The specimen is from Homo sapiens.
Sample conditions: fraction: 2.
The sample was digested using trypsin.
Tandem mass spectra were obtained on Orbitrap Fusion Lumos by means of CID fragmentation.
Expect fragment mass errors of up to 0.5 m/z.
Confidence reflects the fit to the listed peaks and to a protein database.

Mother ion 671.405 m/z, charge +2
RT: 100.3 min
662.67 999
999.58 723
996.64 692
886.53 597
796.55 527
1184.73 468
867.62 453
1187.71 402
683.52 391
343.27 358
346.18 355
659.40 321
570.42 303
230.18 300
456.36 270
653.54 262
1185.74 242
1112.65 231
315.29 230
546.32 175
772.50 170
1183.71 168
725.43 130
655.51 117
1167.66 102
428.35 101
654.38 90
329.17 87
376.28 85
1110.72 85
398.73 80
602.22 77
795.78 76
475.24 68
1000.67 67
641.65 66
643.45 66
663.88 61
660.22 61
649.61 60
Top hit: (tmt)-LINLLAENGR (0.99)
PTMs: a TMT 6/10/11-plex tag on the N-terminus
Chemical formula: C56[13C]4H105N16[15N]O17
Backbone bonds with an ion: 9 of 9
Protein: ATP synthase peripheral stalk subunit OSCP, mitochondrial (ATP5PO, P48047)
Protein positions: 108-117
Observed mass: 1340.795 Da
Peptide ends: one end was not made by the enzyme
Order not shown by the fragments: none
Fragment annotation: [(315.29, "a1"), (329.17, "y3-NH3"), (343.27, "b1"), (346.18, "y3"), (428.35, "a2"), (456.36, "b2"), (475.24, "y4"), (546.32, "y5"), (570.42, "b3"), (655.51, "a4"), (659.40, "y6"), (660.22, "y6 M+1"), (662.67, "prec-H2O^2"), (683.52, "b4"), (772.50, "y7"), (796.55, "b5"), (867.62, "b6"), (886.53, "y8"), (996.64, "b7"), (999.58, "y9"), (1000.67, "y9 M+1"), (1110.72, "b8"), (1167.66, "b9")]